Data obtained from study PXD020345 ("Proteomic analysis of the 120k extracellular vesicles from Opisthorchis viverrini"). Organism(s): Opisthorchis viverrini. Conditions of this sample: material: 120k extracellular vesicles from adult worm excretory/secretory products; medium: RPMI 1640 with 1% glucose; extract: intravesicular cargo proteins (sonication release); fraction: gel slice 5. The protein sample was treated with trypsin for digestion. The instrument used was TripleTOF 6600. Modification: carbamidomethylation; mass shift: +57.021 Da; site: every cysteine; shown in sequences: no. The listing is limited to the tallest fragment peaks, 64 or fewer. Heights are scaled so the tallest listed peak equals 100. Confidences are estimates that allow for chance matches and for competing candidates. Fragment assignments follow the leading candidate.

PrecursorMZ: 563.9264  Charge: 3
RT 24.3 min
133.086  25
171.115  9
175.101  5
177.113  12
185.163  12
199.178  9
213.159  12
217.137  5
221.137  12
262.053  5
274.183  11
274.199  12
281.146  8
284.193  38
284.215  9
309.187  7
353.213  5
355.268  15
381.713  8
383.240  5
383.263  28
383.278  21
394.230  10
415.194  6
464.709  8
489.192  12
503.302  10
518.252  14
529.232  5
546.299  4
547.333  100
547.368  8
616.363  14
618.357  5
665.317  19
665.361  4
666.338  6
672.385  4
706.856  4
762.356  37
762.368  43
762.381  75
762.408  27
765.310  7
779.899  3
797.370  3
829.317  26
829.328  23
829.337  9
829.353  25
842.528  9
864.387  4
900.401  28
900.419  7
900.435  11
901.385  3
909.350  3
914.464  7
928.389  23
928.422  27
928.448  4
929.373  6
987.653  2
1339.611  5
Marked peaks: 274.183 = y2 +VR, 518.252 = y4 +ED, 665.317 = y5 +F, 762.381 = y6 +P, 779.899 = y13++, 529.232 = b4, 829.337 = b7 +AND, 928.389 = b8 +V, 464.709 = b8++, 900.419 = a8
Putative peptide: MM(+15.99)LHANDVPFEDVR
Est. probability: 0.70
Competing matches: M(+15.99)MLHANDVPFEDVR (prob. 0.30)
The doubt is over which residue is modified.
Measured neutral mass: 1688.757 Da